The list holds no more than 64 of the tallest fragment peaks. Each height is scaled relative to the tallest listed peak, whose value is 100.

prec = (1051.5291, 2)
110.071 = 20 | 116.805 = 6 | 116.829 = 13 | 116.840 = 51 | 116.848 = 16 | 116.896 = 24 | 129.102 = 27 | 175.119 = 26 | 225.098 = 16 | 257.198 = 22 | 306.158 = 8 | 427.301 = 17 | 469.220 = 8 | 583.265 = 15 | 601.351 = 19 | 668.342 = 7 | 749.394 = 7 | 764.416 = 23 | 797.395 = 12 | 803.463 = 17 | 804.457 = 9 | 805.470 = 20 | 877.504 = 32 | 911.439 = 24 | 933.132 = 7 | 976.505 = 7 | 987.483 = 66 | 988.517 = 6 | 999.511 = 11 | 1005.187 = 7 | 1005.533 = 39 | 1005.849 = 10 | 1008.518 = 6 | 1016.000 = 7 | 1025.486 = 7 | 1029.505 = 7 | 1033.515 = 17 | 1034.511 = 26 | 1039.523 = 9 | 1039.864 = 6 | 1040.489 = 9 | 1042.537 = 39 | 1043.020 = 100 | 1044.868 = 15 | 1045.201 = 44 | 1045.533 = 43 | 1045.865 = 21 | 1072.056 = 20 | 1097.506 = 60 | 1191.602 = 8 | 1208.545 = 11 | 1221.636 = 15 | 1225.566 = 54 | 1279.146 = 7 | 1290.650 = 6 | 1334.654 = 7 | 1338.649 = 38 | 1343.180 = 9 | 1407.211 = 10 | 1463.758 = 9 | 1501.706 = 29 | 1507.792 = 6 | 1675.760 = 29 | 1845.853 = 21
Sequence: KKGLC[Propionamide]YLQGENTLNYMR
Match confidence: very likely, 90%
Runners-up: none
Formula: C91H148N26O27S2
Monoisotopic mass: 2101.0449 Da
Bond coverage: 14 of 16
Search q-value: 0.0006
From protein: 3'-phosphate/5'-hydroxy nucleic acid ligase (Amuc_0909, B2UQK6)
Location: 198-214
Residues the ladder does not order: G3-L4, T12-L13
Matched peaks: y1 (175.119), b2 (257.198), y2 (306.158), b4 (427.301), y3 (469.220), y4 (583.265), b5 (601.351), b6 (764.416), y6 (797.395), b7 (877.504), y7 (911.439), y16++ (987.483), b8-NH3 (988.517), y8 (1040.489), precursor-H2O++ (1042.537), precursor-NH3++ (1043.020), b9-NH3 (1045.533), y9 (1097.506), b10 (1191.602), y10-NH3 (1208.545), y10 (1225.566), y11 (1338.649), y12 (1501.706), y13 (1675.760), y15 (1845.853)

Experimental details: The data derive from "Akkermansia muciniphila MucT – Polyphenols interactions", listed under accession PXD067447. The biological material was derived from Akkermansia muciniphila ATCC BAA-835. Enzyme used for proteolysis: trypsin. The peptide ions were fragmented by HCD; the mass spectrometer was Orbitrap Exploris 480.